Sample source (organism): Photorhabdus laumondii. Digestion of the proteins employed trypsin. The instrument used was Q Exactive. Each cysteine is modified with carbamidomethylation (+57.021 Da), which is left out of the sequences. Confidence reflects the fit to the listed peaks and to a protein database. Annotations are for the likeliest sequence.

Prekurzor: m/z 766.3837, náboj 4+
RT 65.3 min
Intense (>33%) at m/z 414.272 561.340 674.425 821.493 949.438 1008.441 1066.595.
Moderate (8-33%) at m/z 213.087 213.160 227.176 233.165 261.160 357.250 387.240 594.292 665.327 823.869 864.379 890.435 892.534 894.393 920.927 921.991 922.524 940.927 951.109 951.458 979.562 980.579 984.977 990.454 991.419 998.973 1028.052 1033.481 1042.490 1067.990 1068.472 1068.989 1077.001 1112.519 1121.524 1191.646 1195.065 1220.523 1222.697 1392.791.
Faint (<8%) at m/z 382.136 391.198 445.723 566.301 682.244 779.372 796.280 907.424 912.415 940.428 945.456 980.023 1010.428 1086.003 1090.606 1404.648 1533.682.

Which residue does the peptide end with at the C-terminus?
Lysine (K)

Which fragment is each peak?
int. PD at 213.09, b2+ at 213.16, int. FL-CO at 233.17, int. FL at 261.16, y3+ at 357.25, int. DEH at 382.14, y4+ at 414.27, y5+ at 561.34, a5+ at 566.30, b5+ at 594.29, b6+ at 665.33, y6+ at 674.43, b7+ at 779.37, y7+ at 821.49, b16++ at 864.38, y8+ at 892.53, b8+ at 894.39, b17-NH3++ at 912.42, b17++ at 920.93, b18-H2O++ at 940.43, b18-NH3++ at 940.93, b18++ at 949.44, y9+ at 979.56, y9+ isotope at 980.58, b9-NH3+ at 991.42, b19++ at 998.97, b9+ at 1008.44, y20++ at 1028.05, b20-H2O++ at 1033.48, b20++ at 1042.49, y10+ at 1066.60, b21-H2O++ at 1077.00, b21++ at 1086.00, b22-H2O++ at 1112.52, b22++ at 1121.52, b23++ at 1195.07, b11+ at 1220.52, y14+ at 1392.79, b13+ at 1404.65, b14+ at 1533.68

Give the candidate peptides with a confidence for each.
VLDEHANDNPDALEHGLGVSSAFLFGPIK, confident

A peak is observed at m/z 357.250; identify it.
The m/z 357.250 peak is y3+, meaning the last 3 residues (PIK), charge 1+.

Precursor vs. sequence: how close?
The theoretical m/z is 766.3859, which gives an error of -2.9 ppm.

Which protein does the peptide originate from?
S8 family serine peptidase (GPY51_10405, A0A6L9JS33), residues 297 to 325.

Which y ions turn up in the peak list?
y3, y4, y5, y6, y7, y8, y9, y10, y14 and y20.